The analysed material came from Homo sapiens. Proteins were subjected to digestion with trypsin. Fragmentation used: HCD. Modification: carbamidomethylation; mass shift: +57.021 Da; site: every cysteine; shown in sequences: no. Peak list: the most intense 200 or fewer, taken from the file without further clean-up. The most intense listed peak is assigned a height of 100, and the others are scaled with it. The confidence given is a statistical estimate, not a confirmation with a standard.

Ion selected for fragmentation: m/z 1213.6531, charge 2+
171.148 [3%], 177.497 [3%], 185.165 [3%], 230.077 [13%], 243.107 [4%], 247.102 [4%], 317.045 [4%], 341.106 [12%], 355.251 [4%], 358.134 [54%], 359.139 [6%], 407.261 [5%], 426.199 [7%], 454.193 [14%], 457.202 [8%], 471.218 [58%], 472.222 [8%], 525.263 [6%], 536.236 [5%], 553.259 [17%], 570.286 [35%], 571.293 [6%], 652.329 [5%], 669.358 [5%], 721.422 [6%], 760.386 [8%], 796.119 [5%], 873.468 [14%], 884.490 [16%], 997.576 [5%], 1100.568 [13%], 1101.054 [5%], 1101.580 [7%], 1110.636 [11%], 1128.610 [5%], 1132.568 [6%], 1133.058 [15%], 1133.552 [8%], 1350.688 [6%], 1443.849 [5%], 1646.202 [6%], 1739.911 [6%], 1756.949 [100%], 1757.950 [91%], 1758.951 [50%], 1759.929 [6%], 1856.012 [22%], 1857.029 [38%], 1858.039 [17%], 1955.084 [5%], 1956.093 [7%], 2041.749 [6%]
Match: DNQLVVPSEGLYLIYSQVLFK at M+1
How sure: 90%
Modifications: none; Calculated monoisotopic mass: 2424.2941 Da; Species: Homo sapiens; Observed mass: 2425.292 Da (M+1 peak); Residues the ladder does not order: D1-N2, P7-L13, S16-V18, L19-K21
Ions assigned: 1756.949 [y15], 1757.950 [y15 13C], 471.218 [b4], 358.134 [b3], 1758.951 [y15 13C2], 1857.029 [y16 13C], 570.286 [b5], 1856.012 [y16], 1858.039 [y16 13C2], 553.259 [b5-NH3], 884.490 [y7], 454.193 [b4-NH3], 230.077 [b2], 341.106 [b3-NH3], 472.222 [b4 13C], 1956.093 [y17 13C], 721.422 [y6], 1739.911 [y15-NH3], 359.139 [b3 13C], 571.293 [b5 13C], 407.261 [y3], 1955.084 [y17], 997.576 [y8], 669.358 [b6], 652.329 [b6-NH3], 243.107 [internal NQ]